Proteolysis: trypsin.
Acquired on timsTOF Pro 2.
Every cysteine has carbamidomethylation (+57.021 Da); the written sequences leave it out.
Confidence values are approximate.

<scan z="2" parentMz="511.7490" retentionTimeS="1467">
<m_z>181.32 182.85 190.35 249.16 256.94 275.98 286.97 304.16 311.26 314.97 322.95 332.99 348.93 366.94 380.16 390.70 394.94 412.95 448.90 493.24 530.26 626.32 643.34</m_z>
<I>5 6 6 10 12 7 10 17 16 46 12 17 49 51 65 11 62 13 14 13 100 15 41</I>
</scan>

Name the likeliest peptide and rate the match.
[+42.0106]-AEHIPEER 99%

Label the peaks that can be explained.
y2 (304.16), b3 (380.16), y6(2+) (390.70), b4 (493.24), y4 (530.26), y5-NH3 (626.32), y5 (643.34)

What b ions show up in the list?
b3 and b4.